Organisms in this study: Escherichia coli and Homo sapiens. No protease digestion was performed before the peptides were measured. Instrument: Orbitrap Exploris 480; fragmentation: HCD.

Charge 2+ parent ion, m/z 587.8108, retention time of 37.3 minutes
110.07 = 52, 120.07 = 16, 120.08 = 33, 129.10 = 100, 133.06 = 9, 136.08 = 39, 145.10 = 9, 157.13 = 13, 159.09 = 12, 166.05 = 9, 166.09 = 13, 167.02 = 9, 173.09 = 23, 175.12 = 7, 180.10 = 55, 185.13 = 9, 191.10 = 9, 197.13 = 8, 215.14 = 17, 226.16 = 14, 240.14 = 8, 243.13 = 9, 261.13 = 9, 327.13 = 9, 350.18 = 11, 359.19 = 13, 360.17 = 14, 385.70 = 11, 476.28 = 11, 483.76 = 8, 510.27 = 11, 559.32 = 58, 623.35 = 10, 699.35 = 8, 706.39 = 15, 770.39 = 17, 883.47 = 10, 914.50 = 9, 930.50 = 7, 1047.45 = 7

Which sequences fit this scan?
1. LM(+15.99)TTVHAITAT	0.99

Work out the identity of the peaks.
110.07 is immonium H | 120.07 is y1 | 173.09 is y2-H2O | 191.10 is y2 | 197.13 is b2-CH4SO | 261.13 is b2 | 350.18 is b6^2 | 385.70 is b7^2 | 483.76 is b9-H2O^2 | 699.35 is b6 | 706.39 is b7-CH4SO | 770.39 is b7 | 883.47 is b8 | 914.50 is y9

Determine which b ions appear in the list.
b2, b6, b7 and b8.

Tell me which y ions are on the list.
y1, y2 and y9.

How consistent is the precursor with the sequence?
Calculated m/z 587.8105 implies an error of +0.6 ppm.